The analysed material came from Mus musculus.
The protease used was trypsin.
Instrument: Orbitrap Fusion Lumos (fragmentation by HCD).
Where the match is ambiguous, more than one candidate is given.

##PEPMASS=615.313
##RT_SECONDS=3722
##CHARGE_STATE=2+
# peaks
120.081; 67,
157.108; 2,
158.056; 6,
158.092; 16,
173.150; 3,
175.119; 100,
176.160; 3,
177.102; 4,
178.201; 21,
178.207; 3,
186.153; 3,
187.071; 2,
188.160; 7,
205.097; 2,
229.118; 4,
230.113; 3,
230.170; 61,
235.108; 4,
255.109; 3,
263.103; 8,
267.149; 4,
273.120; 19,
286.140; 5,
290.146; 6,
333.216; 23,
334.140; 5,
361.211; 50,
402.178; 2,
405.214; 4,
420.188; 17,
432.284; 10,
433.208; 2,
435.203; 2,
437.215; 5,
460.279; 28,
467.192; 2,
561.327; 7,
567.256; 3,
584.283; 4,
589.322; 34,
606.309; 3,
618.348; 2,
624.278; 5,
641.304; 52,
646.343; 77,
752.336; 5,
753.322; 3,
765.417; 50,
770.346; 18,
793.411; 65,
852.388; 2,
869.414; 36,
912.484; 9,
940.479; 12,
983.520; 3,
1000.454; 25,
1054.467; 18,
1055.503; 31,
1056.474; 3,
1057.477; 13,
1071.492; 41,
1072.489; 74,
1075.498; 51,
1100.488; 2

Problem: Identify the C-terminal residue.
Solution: Arginine, i.e. R.

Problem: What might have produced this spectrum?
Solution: [TMT6plex]-MVEGFFDR
Confidence: high, 99%

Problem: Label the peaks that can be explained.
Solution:
| m/z | ion |
|---|---|
| 175.119 | y1 |
| 646.343 | b4 |
| 120.081 | immonium F |
| 793.411 | b5 |
| 230.170 | cleaved tag |
| 641.304 | y5 |
| 765.417 | a5 |
| 361.211 | b1 |
| 869.414 | y7 |
| 589.322 | b3 |
| 1055.503 | b7 |
| 460.279 | b2 |
| 333.216 | a1 |
| 273.120 | y2-NH3 |
| 770.346 | y6 |
| 420.188 | y3-NH3 |
| 158.092 | y1-NH3 |
| 940.479 | b6 |
| 432.284 | a2 |
| 912.484 | a6 |
| 263.103 | internal FD |
| 561.327 | a3 |
| 290.146 | y2 |
| 334.140 | internal EGF |
| 286.140 | internal VEG |
| 624.278 | y5-NH3 |
| 437.215 | y3 |
| 752.336 | y6-H2O |
| 229.118 | internal VE |
| 235.108 | internal FD-CO |
| 584.283 | y4 |
| 177.102 | internal GF-CO |
| 753.322 | y6-NH3 |
| 567.256 | y4-NH3 |
| 606.309 | p-H2O 2+ |
| 852.388 | y7-NH3 |
| 205.097 | internal GF |
| 433.208 | internal VEGF |
| 618.348 | a4 |
| 157.108 | y1-H2O |
| 187.071 | internal EG |
| 467.192 | internal GFFD |

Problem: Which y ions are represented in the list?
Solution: y1, y2, y3, y4, y5, y6 and y7.

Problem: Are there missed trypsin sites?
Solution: There are none.